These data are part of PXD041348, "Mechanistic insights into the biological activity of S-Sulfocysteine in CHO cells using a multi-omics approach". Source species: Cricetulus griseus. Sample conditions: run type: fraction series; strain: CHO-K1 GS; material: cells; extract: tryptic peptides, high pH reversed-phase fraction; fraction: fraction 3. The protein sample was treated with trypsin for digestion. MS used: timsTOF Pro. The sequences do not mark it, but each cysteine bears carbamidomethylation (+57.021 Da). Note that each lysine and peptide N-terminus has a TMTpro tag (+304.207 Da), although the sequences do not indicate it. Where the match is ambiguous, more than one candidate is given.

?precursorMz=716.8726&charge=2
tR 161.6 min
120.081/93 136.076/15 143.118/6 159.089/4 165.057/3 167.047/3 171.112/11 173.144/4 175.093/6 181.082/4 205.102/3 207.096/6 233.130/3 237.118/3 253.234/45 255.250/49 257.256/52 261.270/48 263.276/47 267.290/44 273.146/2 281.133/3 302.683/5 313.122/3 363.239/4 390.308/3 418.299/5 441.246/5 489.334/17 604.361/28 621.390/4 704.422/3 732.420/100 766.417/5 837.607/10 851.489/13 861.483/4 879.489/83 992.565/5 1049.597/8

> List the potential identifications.
IADQFLGAMY (confidence 0.99)

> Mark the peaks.
m/z 313.122: y2
m/z 418.299: b1
m/z 489.334: b2
m/z 604.361: b3
m/z 732.420: b4
m/z 879.489: b5
m/z 992.565: b6
m/z 1049.597: b7
m/z 861.483: b5-H2O
m/z 390.308: a1
m/z 704.422: a4
m/z 851.489: a5
m/z 143.118: internal LG-CO
m/z 171.112: internal LG
m/z 120.081: F immonium
m/z 136.076: Y immonium